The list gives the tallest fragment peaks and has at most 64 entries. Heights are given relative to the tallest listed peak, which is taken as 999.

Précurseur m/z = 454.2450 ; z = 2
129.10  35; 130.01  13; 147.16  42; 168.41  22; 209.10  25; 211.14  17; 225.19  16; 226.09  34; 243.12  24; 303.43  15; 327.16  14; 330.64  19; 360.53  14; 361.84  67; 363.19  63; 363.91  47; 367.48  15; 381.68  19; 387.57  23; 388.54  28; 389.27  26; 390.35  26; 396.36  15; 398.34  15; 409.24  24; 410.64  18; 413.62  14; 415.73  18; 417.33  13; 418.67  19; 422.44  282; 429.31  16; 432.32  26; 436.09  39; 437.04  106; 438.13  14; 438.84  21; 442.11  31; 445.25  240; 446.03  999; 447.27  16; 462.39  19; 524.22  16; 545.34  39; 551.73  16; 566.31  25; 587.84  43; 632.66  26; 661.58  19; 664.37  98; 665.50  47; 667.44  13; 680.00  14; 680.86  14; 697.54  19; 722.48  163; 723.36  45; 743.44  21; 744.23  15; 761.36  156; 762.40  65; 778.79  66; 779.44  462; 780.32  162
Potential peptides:
- KGPYVSEK: 0.99
PTMs: none
Calculated monoisotopic mass: 906.4811 Da
Explained intensity: 31%
Cleavages seen: 4 of 7
From protein: Small ribosomal subunit protein uS19 (rpsS, A0A4P9CAB9)
Annotated peaks:
- 147.16: y1
- 363.19: y3
- 722.48: y6
- 361.84: y6++
- 779.44: y7
- 390.35: y7++
- 545.34: b5
- 761.36: b7
- 129.10: y1-H2O
- 743.44: b7-H2O
- 723.36: y6 13C
- 780.32: y7 13C

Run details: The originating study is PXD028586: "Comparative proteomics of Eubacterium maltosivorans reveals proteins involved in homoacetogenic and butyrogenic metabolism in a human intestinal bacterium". The origin of the sample is Eubacterium maltosivorans. Recorded for this sample: material: cells; time: late exponential phase. The proteins were cleaved with trypsin. Recorded with CID fragmentation (instrument: LTQ Orbitrap). Expect fragment mass errors of up to 0.5 m/z.